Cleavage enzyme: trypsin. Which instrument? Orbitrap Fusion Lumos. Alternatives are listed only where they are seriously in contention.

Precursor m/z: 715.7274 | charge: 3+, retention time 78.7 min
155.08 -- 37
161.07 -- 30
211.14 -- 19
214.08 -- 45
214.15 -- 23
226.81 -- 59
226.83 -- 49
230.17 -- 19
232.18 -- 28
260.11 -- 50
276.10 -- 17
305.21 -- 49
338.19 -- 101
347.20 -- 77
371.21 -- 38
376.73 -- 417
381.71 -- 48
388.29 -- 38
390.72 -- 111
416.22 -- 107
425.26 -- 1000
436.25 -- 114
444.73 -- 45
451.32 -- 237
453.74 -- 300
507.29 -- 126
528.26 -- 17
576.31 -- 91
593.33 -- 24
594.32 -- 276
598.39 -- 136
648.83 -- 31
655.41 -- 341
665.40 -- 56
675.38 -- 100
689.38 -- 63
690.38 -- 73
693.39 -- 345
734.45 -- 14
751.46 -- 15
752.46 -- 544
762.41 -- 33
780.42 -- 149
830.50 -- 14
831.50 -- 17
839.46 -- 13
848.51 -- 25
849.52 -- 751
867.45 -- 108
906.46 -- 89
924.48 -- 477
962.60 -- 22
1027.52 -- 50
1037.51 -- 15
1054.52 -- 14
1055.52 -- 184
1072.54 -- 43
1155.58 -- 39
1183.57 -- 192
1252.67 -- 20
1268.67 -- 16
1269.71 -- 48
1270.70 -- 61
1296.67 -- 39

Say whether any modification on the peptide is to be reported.
Yes (a TMTpro tag on the N-terminus and a TMTpro tag on K15).

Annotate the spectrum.
y1+ +K(+304.21) = 451.32 | y2+ +F = 598.39 | y3+ +G = 655.41 | y4+ +P = 752.46 | y4++ = 376.73 | y5+ +P = 849.52 | y5++ = 425.26 | y6+ +L = 962.60 | b1+ +(+304.21)-M = 436.25 | b2+ +A = 507.29 | b3+ +S = 594.32 | b4+ +V = 693.39 | b5+ +S = 780.42 | b6+ +S = 867.45 | b7+ +G = 924.48 | b8+ +M = 1055.52 | b9+ +Q = 1183.57 | b10+ +L = 1296.67 | y4-H2O+ = 734.45 | b3-H2O+ = 576.31 | b4-H2O+ = 675.38 | b5-H2O+ = 762.41 | b7-H2O+ = 906.46 | b8-H2O+ = 1037.51 | a4+ = 665.40 | a6+ = 839.46 | a8+ = 1027.52 | a9+ = 1155.58 | a10+ = 1268.67 | internal PG = 155.08 | internal LP = 211.14 | internal MQ = 260.11 | internal SGM = 276.10 | tag ion = 305.21

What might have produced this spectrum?
(+304.21)-MASVSSGMQLPPGFK(+304.21)
How sure: 99%

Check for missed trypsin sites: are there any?
Missed sites: 0.

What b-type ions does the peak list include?
b1, b2, b3, b4, b5, b6, b7, b8, b9 and b10.